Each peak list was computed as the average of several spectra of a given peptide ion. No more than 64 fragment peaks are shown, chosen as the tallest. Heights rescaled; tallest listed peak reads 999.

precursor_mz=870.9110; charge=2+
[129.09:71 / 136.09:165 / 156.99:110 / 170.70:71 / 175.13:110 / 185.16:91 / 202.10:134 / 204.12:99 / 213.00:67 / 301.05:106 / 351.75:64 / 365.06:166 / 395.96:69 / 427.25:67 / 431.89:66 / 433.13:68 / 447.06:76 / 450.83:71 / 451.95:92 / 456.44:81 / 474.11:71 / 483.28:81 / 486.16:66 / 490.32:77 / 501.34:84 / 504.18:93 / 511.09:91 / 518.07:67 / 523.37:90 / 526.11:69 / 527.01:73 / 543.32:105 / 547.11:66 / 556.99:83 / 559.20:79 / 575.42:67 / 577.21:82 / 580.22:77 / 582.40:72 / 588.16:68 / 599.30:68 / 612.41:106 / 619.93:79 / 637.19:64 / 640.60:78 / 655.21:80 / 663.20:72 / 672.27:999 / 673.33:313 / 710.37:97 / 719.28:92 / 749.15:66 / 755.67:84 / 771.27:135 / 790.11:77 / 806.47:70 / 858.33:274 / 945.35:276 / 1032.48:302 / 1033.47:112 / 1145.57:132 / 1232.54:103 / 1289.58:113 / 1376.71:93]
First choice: SNYSGSLSSSVPGAGGSAR (99%)
Modified residues: none
Elemental formula: C70H113N23O29
Calculated mass: 1739.8075 Da
Matched intensity: 53%
Bond coverage: 14 of 18
Interpreted peaks: {"136.09": "imm Y", "156.99": "y1-H2O", "175.13": "y1", "202.10": "b2", "365.06": "b3", "447.06": "y5", "518.07": "y6", "575.42": "y7", "655.21": "y8-NH3", "672.27": "y8", "673.33": "y8 13C", "771.27": "y9", "858.33": "y10", "945.35": "y11", "1032.48": "y12", "1033.47": "y12 13C", "1145.57": "y13", "1232.54": "y14", "1289.58": "y15", "1376.71": "y16"}

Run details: Sample organism: Zea mays. How were the ions fragmented? By HCD. Fragment tolerance: 0.5 m/z.